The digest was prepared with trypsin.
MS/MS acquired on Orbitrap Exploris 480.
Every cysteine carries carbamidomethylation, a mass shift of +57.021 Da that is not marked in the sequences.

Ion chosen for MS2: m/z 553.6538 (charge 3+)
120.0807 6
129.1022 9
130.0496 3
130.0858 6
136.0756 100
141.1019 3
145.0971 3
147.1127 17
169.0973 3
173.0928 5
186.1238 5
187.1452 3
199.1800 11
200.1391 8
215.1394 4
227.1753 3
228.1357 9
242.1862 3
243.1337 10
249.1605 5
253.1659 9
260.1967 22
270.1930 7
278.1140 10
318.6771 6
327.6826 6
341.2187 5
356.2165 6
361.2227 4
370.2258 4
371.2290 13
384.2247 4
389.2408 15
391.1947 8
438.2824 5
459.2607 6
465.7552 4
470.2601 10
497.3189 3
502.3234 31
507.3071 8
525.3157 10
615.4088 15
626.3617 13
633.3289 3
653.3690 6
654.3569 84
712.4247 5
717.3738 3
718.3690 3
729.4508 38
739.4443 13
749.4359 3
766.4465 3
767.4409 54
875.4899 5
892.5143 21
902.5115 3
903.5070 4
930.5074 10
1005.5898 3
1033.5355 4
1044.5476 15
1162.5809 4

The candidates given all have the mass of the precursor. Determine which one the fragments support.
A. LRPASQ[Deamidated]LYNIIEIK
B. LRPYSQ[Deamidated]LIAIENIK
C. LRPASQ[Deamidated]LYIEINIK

A
The number of matched b and y ions is 18 for A, 3 for B and 14 for C.

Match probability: 99%
Matched peaks:
129.1022  y1-H2O
130.0858  y1-NH3
136.0756  immonium Y
141.1019  PA-CO internal
147.1127  y1
169.0973  PA internal
199.1800  II-CO internal
200.1391  NI-CO internal
215.1394  Q[Deamidated]L-CO internal
227.1753  II internal
228.1357  NI internal
242.1862  y2-H2O
243.1337  Q[Deamidated]L internal
253.1659  b2-NH3
260.1967  y2
270.1930  b2
278.1140  YN internal
318.6771  b6-H2O^2
327.6826  b6^2
341.2187  NII internal
356.2165  IIE internal
371.2290  y3-H2O
384.2247  b7^2
389.2408  y3
391.1947  LYN internal
438.2824  b4
465.7552  b8^2
470.2601  NIIE internal
497.3189  a5
502.3234  y4
507.3071  b5-H2O
525.3157  b5
615.4088  y5
626.3617  a6
654.3569  b6
712.4247  y6-NH3
729.4508  y6
739.4443  a7
749.4359  b7-H2O
767.4409  b7
875.4899  y7-NH3
892.5143  y7
902.5115  a8
903.5070  a8 M+1
930.5074  b8
1005.5898  y8
1044.5476  b9